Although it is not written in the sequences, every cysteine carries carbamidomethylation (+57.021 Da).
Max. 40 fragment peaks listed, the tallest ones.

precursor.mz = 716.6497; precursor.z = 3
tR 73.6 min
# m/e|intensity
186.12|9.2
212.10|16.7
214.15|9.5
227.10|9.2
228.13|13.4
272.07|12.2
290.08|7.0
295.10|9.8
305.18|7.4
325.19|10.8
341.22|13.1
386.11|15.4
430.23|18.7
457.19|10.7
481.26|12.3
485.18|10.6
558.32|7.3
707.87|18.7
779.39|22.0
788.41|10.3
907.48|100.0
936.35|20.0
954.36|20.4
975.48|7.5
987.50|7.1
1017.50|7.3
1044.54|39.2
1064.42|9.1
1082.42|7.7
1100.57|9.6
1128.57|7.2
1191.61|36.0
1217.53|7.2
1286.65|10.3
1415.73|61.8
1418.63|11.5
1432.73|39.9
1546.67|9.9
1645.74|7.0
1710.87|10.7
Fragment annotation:
  272.07 b2-H2O
  290.08 b2
  325.19 int(PNI)
  386.11 b3-H2O
  430.23 y4
  485.18 b4-H2O
  558.32 y5
  788.41 y7
  936.35 b8-H2O
  954.36 b8
  1064.42 b9-H2O
  1082.42 b9
  1418.63 y12
  1546.67 y13
  1645.74 y14
Putative peptide: ECNVVQSDQMFTEKPNIS with a sodium ion in place of a proton (+21.982 Da) (unlocalised) (90%)

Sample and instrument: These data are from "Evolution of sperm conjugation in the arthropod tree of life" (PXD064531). Sample conditions: organism: Cuerna striata; material: spermatostyles (pooled from several males); extract: SDS-PAGE gel slice, in-gel tryptic digest; fraction: gel slice 4. Enzyme: trypsin. Data were collected on Orbitrap Fusion Lumos.